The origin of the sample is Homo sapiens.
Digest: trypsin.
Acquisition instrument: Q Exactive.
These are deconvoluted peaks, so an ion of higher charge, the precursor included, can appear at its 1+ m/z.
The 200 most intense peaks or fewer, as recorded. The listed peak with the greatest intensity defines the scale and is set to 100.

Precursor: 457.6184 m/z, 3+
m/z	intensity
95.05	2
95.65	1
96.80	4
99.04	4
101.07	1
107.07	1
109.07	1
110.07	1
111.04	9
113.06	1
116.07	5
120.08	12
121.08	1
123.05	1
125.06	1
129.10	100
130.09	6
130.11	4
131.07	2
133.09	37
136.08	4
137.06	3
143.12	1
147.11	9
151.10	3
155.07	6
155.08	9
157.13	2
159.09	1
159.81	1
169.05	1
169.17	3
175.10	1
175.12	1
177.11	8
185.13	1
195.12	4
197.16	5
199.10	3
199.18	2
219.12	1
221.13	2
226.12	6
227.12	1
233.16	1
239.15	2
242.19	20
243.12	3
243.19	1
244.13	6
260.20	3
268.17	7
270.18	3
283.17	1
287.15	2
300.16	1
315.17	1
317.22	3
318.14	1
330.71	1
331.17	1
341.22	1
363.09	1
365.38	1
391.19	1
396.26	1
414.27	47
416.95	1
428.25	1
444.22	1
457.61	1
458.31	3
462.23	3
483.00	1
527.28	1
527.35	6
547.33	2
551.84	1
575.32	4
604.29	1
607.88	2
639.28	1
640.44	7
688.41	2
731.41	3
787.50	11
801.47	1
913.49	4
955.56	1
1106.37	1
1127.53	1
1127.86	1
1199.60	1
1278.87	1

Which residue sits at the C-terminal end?
Lysine (K).

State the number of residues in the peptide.
Peptide length = 12 residues.

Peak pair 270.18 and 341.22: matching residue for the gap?
The separation is 71.04, consistent with alanine (A) at residue mass 71.04.

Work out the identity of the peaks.
mz,ion
147.11,y1 +K
260.20,y2 +L
317.22,y3 +G
414.27,y4 +P
527.35,y5 +I
640.44,y6 +I
787.50,y7 +F
607.88,y11++
270.18,b2 +(+57.02)-VL
341.22,b3 +A
731.41,b6 +DKF
130.09,y1-NH3
396.26,y4-H2O
547.33,b10-H2O++
129.10,a1
242.19,a2
155.08,internal PG
157.13,internal LA-CO
185.13,internal LA
244.13,internal DK
268.17,internal IPG
300.16,internal LAD
315.17,internal ADK
428.25,internal LADK
462.23,internal ADKF
120.08,imm. F
121.08,imm. F iso1
130.11,a1 iso1
243.19,a2 iso1

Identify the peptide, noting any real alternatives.
(+57.02)-VLADKFIIPGLK
P(correct): 90%

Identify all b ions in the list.
b2, b3 and b6.

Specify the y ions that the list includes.
y1, y2, y3, y4, y5, y6, y7 and y11.

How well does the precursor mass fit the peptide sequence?
Using the theoretical m/z of 457.6184, one obtains an error of 0.0 ppm.